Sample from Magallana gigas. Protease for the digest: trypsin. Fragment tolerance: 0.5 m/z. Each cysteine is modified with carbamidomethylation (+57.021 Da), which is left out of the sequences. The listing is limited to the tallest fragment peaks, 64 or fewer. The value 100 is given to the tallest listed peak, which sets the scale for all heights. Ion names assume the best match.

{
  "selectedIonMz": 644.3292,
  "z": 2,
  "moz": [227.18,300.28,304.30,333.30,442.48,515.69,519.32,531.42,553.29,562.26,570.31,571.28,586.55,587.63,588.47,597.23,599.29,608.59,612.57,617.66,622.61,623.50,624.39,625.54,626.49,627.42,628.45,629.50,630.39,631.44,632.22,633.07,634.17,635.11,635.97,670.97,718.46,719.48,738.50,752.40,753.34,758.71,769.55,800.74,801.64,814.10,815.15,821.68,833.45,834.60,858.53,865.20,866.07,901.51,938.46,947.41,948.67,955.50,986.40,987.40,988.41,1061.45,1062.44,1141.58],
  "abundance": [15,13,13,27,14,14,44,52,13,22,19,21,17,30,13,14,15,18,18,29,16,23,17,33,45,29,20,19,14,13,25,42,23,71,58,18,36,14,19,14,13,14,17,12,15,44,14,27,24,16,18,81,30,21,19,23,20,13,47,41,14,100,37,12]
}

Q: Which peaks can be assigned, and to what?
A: 333.30 y2 +WK | 519.32 y3 +W | 718.46 y5 +AQ | 833.45 y6 +D | 947.41 y7 +N | 1061.45 y8 +N | 531.42 y8++ | 227.18 b2 +LL | 570.31 b5 +NND | 769.55 b7 +AQ | 955.50 b8 +W | 1141.58 b9 +W | 553.29 b5-NH3 | 623.50 b6-H2O | 752.40 b7-NH3 | 938.46 b8-NH3 | 635.11 precursor-H2O++ | 719.48 y5 M+1 | 834.60 y6 M+1 | 1062.44 y8 M+1

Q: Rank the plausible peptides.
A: LLNNDAQWWK
Match probability: 0.99

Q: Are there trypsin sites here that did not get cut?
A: No site was missed.

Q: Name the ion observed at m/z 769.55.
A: The peak at m/z 769.55 comes from b7, that is, the first 7 residues (LLNNDAQ), charge 1+.